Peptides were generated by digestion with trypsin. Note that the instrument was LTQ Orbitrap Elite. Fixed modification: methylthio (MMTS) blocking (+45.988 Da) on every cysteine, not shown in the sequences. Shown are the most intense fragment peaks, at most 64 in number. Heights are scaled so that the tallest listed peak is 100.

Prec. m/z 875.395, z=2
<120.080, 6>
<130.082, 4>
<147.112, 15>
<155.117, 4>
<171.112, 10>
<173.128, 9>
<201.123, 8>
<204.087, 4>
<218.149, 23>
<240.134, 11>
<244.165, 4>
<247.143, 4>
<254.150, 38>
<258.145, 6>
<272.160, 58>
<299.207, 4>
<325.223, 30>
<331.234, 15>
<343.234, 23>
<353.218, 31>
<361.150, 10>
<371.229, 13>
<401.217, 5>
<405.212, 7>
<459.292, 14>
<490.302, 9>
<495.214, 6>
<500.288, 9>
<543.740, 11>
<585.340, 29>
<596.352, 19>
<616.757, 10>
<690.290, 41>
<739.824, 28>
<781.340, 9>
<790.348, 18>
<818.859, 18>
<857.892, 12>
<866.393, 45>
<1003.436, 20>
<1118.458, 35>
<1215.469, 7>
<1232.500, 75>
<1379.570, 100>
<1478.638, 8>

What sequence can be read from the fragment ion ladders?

In neutral form, the 2+ precursor at m/z 875.395 has a mass of 1748.775 Da.

y ions, from the C-terminus, starting at water plus a proton (19.018):
y1 147.112: +128.094 = K
y2 218.149: +71.037 = A
y3 331.234: +113.085 = L/I
y4 459.292: +128.058 = Q
y5 596.352: +137.060 = H
y 1003.436: +407.084 = residues not identified by this step
y 1118.458: +115.022 = D
y 1232.500: +114.042 = N
y 1379.570: +147.070 = F
y 1478.638: +99.068 = V
Delta (MH+ - last y): 271.14 = a gap that may be D + R (this step gives no order)

b ions, from the N-terminus, starting at a proton (1.007):
b2 171.112: +170.105 = a gap that may be A + V, or G + L/I (this step gives no order)
b3 272.160: +101.048 = T
b4 371.229: +99.069 = V

Partial sequence: [gap 170.105]TVFND[gap 407.084]HQLAK. Mass does not tell L from I, so L stands for either.

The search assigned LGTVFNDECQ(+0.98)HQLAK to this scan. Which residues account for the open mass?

LG weighs 170.106, for the gap of 170.105.
EC(+45.99)Q(+0.98) weighs 407.082, for the gap of 407.084.
Total: 1748.786 Da calculated, 1748.775 Da from the precursor.

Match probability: 90%
Fragment ions:
m/z 147.11: y1 +K
m/z 218.15: y2 +A
m/z 331.23: y3 +L
m/z 459.29: y4 +Q
m/z 596.35: y5 +H
m/z 1003.44: y8 +ECQ(+0.98)
m/z 1118.46: y9 +D
m/z 1232.50: y10 +N
m/z 616.76: y10^2
m/z 1379.57: y11 +F
m/z 690.29: y11^2
m/z 1478.64: y12 +V
m/z 739.82: y12^2
m/z 790.35: y13^2 +T
m/z 818.86: y14^2 +G
m/z 171.11: b2 +LG
m/z 272.16: b3 +T
m/z 371.23: b4 +V
m/z 201.12: y2-NH3
m/z 1215.47: y10-NH3
m/z 781.34: y13-H2O^2
m/z 254.15: b3-H2O
m/z 353.22: b4-H2O
m/z 500.29: b5-H2O
m/z 244.17: a3
m/z 343.23: a4
m/z 866.39: precursor-H2O^2
m/z 240.13: internal GTV-H2O
m/z 247.14: internal VF
m/z 258.15: internal GTV
m/z 405.21: internal GTVF
m/z 120.08: imm. F